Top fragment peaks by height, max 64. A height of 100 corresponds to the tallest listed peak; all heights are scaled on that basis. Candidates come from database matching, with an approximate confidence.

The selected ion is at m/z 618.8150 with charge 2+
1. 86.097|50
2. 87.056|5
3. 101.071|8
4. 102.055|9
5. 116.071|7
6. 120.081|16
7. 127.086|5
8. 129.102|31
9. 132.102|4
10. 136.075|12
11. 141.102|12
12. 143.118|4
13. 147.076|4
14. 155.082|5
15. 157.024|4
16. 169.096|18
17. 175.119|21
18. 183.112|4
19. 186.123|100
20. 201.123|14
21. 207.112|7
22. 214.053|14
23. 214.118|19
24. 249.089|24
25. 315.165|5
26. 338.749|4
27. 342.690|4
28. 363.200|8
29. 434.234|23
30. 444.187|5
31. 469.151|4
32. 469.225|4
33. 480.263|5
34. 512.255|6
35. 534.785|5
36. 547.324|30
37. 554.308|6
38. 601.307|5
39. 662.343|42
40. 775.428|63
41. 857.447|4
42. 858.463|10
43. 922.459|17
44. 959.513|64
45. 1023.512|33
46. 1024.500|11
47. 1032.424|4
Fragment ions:
175.119,y1 +R
363.200,y3 +ST
434.234,y4 +A
547.324,y5 +I
662.343,y6 +D
775.428,y7 +L
922.459,y8 +M[Oxidation]
1023.512,y9 +T
512.255,y9^2
214.118,b2 +NV
315.165,b3 +T
858.463,y8-CH4SO
959.513,y9-CH4SO
480.263,y9-CH4SO^2
444.187,b4-H2O
87.056,a1
186.123,a2
183.112,internal VT-H2O
201.123,internal VT
249.089,internal TM[Oxidation]
86.097,imm L/I
Best match: NVTM[Oxidation]LDIASTR
Certainty: high
Modified residues: oxidation on M4
Chemical formula: C50H89N15O19S
Monoisotopic mass: 1235.6180 Da
Precursor error: -2.1 ppm
Cleavages seen: 8 of 10
Precursor neutral mass: 1235.615 Da
Order not fixed by the main ion series: N1-V2, S9-T10

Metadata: Taxonomy: Arabidopsis thaliana. Recorded for this sample: material: seedlings; time: 14 days; extract: anti-GFP co-immunoprecipitate. Enzyme used for proteolysis: trypsin. The spectra were recorded on Q Exactive. Fragment m/z values are singly charged equivalents where a charge could be assigned, and as recorded otherwise.